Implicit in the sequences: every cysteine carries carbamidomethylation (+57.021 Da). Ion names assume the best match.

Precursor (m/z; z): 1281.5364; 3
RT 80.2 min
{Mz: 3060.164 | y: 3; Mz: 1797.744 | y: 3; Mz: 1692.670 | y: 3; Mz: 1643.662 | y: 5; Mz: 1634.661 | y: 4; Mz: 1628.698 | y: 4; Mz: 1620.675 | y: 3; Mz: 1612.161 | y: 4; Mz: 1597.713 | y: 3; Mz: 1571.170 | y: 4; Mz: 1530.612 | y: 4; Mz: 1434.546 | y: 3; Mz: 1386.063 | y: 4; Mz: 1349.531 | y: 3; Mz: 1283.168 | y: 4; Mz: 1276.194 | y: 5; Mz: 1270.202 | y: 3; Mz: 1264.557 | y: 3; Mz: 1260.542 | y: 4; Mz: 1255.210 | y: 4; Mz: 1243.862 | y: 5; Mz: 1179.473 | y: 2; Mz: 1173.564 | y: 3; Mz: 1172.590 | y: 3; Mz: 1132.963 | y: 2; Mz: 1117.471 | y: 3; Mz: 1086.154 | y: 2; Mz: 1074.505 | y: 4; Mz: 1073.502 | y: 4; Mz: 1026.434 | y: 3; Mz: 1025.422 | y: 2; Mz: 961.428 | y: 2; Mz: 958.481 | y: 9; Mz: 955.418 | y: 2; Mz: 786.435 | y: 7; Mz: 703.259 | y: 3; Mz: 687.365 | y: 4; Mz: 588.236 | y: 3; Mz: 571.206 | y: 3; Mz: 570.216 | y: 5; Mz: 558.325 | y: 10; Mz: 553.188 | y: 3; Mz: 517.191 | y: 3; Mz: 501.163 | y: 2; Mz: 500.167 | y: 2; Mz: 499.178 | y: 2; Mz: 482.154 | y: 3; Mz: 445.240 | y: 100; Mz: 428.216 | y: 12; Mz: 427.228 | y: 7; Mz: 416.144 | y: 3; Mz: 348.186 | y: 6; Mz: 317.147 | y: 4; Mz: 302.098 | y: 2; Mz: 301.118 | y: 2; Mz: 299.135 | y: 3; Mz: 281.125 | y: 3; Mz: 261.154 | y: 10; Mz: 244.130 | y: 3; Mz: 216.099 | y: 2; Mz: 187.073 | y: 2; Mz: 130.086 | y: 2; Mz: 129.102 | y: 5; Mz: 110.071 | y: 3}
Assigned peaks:
261.154  y2
348.186  y3
445.240  y4
558.325  y5
687.365  y6
786.435  y7
958.481  y9
1073.502  y10
1172.590  y11
302.098  b3
416.144  b4
517.191  b5
588.236  b6
955.418  b19++
129.102  y1-H2O
130.086  y1-NH3
244.130  y2-NH3
427.228  y4-H2O
428.216  y4-NH3
499.178  b5-H2O
500.167  b5-NH3
570.216  b6-H2O
571.206  b6-NH3
187.073  internal GE
216.099  internal NT
281.125  internal PSN-H2O
299.135  internal PSN
110.071  imm H
1074.505  y10 13C
Match: N[+0.9840]GENTANGEENGAHTIANNHTDM[+15.9949]MEVDGDVEIPSNK via the M+1 peak
ID confidence: 0.85
Modified residues: deamidation on N1 and oxidation on M23 | Intensity explained: 66% | Backbone bonds with an ion: 14 of 35 | Protein match: F-box-like/WD repeat-containing protein TBL1XR1 (Tbl1xr1, Q8BHJ5) | Precursor neutral mass: 3841.587 Da (M+1 peak) | Order not fixed by the main ion series: N1-E3, N7-N19, H20-E25, G28-D29, N35-K36

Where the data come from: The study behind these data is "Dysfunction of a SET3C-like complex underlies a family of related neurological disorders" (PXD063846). The biological source of the sample is Mus musculus. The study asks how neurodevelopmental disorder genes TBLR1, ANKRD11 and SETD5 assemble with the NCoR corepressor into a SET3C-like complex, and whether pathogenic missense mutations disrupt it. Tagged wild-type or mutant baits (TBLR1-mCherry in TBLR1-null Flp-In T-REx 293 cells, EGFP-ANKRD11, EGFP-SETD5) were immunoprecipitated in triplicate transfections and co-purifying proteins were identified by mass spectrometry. Sample details: strain: Flp-In T-REx 293; material: cells; genotype: TBLR1 knockout; treatment: bait: wild-type TBLR1-mCherry. Digested with trypsin. For these spectra the fragmentation method was HCD.